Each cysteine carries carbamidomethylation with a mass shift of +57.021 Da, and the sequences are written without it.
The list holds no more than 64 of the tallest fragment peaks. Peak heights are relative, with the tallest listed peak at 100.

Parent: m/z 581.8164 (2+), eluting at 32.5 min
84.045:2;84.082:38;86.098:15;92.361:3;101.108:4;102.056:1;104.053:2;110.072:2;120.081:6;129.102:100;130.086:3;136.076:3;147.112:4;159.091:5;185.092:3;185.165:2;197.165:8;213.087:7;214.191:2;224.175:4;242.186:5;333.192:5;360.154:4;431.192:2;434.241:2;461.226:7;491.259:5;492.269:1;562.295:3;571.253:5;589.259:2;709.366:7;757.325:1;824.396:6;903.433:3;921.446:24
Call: KIPDFAGTWK (0.99)
PTMs: none
Monoisotopic mass: 1161.6182 Da
Mass error: +0.0 ppm
Intensity explained: 86%
Bond coverage: 8 of 9
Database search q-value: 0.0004
Peaks accounted for: 84.082 -> imm(K-NH3), 86.098 -> imm(L/I), 101.108 -> a1, 120.081 -> imm(F), 129.102 -> y1-H2O, 130.086 -> y1-NH3, 147.112 -> y1, 159.091 -> imm(W), 214.191 -> a2, 224.175 -> b2-H2O, 242.186 -> b2, 333.192 -> y2, 360.154 -> PDF internal, 431.192 -> PDFA internal, 434.241 -> y3, 461.226 -> y8^2, 491.259 -> y4, 562.295 -> y5, 589.259 -> PDFAGT internal, 709.366 -> y6, 824.396 -> y7, 903.433 -> y8-H2O, 921.446 -> y8

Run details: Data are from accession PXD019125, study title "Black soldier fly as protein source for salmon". The specimen is from Salmo salar. The study tested how diets with graded levels of black soldier fly larvae meal or paste, replacing part of the protein of a fishmeal and plant protein control diet, affect gut health, immune response and the skin mucus proteome of pre-smolt Atlantic salmon. Seven diets (two controls, three larvae meal levels, two larvae paste levels) were fed to triplicate tanks for seven weeks, and skin mucus from three fish per diet was analysed by label-free proteomics. Sample conditions: material: skin mucus; time: 7 weeks of feeding. Protein cleavage by trypsin. Precursors were fragmented using HCD; instrument: Q Exactive.